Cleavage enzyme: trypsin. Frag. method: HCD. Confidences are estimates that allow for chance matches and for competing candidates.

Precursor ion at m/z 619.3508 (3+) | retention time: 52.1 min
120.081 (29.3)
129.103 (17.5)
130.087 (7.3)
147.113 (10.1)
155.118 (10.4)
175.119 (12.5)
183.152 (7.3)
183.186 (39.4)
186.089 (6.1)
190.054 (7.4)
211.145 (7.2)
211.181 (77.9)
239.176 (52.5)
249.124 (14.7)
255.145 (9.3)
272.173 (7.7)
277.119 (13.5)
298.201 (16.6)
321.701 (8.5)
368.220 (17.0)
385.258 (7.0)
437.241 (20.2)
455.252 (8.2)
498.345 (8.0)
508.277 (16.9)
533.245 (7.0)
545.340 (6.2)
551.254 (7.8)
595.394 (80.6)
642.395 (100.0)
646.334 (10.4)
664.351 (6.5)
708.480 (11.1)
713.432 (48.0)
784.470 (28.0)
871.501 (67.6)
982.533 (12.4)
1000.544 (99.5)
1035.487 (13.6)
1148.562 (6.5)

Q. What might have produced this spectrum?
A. EAGGHVIGQEGLLPLLPR 0.99

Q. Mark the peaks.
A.
* 175.119 = y1
* 186.089 = int(AGG)
* 255.145 = y2-NH3
* 272.173 = y2
* 298.201 = y5++
* 385.258 = y3
* 498.345 = y4
* 533.245 = b6-H2O
* 551.254 = b6
* 595.394 = y5
* 646.334 = b7-H2O
* 664.351 = b7
* 708.480 = y6
* 1035.487 = b11
* 1148.562 = b12

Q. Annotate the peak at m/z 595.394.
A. The signal at m/z 595.394 is annotated y5: the last 5 residues (PLLPR), charge 1+.

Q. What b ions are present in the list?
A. b6, b7, b11 and b12.

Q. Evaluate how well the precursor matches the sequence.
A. m/z (calc) = 619.3511; error = -0.5 ppm.

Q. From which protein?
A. Uncharacterized protein (LOC123053877, A0A3B5Y1E9), residues 140 to 157 (not unique: other genes encoding it, 4).